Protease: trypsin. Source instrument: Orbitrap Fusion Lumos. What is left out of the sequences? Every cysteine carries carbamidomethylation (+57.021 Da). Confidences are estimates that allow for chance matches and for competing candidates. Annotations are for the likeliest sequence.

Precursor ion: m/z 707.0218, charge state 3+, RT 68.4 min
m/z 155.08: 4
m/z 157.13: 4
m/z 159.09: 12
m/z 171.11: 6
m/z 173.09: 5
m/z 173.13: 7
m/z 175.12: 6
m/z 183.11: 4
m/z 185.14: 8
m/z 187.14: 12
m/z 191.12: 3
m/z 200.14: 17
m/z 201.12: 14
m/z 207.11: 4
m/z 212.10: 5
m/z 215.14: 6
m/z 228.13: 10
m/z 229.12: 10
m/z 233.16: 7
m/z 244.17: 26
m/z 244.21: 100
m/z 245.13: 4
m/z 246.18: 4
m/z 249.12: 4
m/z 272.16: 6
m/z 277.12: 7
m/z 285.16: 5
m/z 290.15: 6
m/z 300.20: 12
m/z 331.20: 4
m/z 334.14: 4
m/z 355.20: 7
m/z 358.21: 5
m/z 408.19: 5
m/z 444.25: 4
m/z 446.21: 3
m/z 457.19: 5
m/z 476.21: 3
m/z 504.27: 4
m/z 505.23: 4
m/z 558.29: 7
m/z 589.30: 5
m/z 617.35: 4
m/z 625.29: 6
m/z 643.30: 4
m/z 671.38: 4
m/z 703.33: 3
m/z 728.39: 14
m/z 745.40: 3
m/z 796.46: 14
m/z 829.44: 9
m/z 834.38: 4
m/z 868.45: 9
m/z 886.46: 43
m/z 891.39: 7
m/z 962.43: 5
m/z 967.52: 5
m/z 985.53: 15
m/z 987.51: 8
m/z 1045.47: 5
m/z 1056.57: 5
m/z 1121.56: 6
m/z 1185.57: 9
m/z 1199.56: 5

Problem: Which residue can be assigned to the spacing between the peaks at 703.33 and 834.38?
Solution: Peak-to-peak difference 131.05; matches methionine (M), residue mass 131.04.

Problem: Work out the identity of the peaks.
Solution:
y2 +PK	244.17
y4 +AE	444.25
y5 +N	558.29
y6 +L	671.38
y7 +G	728.39
y8 +T	829.44
y9 +G	886.46
y10 +V	985.53
y11 +A	1056.57
b3 +AAF	290.15
b5 +EG	476.21
b6 +I	589.30
b7 +N	703.33
b8 +M	834.38
b10 +GA	962.43
y3-H2O	355.20
y9-H2O	868.45
y10-H2O	967.52
b11-H2O	1045.47
int AVG	228.13
int TAV	272.16
int GIN	285.16
int FEG	334.14

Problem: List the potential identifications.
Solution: AAFEGINMGATAVGTGLNAEPK
Est. probability: 99%
Not ruled out: none found